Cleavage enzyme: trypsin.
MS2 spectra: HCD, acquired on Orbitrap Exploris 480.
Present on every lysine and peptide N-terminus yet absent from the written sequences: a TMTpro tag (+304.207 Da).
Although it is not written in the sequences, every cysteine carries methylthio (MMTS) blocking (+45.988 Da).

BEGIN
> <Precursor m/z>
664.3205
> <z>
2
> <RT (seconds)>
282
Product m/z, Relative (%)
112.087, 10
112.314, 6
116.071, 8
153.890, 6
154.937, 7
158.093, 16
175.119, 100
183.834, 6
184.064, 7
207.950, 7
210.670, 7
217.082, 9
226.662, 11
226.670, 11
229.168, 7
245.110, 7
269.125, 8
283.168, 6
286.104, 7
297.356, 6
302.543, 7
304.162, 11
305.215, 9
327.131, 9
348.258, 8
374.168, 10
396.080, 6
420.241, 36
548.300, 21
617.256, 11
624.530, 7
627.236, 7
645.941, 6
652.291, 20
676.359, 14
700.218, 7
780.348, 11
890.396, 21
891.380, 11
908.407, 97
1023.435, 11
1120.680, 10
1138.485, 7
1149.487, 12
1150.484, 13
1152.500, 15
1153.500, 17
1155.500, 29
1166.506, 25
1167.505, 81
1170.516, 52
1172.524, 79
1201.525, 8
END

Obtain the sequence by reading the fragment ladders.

Precursor m/z 664.3205 at 2+ works out to 1326.626 Da neutral mass.

The y series goes from the C-terminus, and its starting value is water plus a proton (19.018):
y1 175.119: +156.101 = R
y2 304.162: +129.043 = E
y 652.291: +348.129 = residues left unassigned
y 780.348: +128.057 = Q
y 908.407: +128.059 = Q
Last y ion to whole peptide (MH+): 419.23 = D with the terminal +304.21

b-ion series, N-terminus onward, starting at 1.007 (a proton):
b1 420.241: +419.234 = D with the terminal +304.21
b2 548.300: +128.059 = Q
b3 676.359: +128.059 = Q

Putting the steps together: DQQ[348.129 Da]ER. This is not a full sequence.

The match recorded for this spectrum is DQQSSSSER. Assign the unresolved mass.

SSSS weighs 348.128, for the gap of 348.129.
Whole peptide: calculated 1326.634 Da, measured 1326.626.

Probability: 0.98
Labelled peaks:
112.087 immonium R-NH3
158.093 y1-NH3
175.119 y1
304.162 y2
305.215 whole tag
374.168 y3-NH3
420.241 b1
548.300 b2
652.291 y6
676.359 b3
780.348 y7
890.396 y8-H2O
891.380 y8-NH3
908.407 y8